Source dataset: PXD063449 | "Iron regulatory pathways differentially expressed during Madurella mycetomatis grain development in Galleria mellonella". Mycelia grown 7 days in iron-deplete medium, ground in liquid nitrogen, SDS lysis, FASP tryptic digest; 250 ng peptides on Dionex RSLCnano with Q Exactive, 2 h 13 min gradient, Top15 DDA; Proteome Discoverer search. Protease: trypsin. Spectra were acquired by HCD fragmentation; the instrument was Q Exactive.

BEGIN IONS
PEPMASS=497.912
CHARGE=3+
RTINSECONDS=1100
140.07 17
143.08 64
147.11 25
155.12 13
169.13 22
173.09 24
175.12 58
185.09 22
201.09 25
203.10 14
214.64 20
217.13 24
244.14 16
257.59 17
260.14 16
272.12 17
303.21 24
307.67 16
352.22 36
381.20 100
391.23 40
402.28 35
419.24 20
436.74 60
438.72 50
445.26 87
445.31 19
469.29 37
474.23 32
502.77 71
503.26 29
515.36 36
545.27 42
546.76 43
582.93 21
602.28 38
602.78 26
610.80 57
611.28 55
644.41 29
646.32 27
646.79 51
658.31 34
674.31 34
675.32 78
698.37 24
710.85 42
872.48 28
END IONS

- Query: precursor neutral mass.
  The m/z less the proton mass (1.00728), all multiplied by 3, is 1490.714 Da.

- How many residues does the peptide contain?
  Its length is 13 residues.

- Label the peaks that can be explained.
  - y1 +K, 147.11
- y3 +PF, 391.23
- y5 2+ +RR, 352.22
- y7 2+ +GE, 445.26
- y8 2+ +D, 502.77
- y10 2+ +TD, 610.80
- y11 2+ +E, 675.32
- y12 2+ +A, 710.85
- y12 3+, 474.23
- b2 +AA, 143.08
- b3 +E, 272.12
- y7-NH3, 872.48
- y7-NH3 2+, 436.74
- y10-NH3 2+, 602.28

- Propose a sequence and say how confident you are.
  {"AAETDDGERRPFK": "confident"}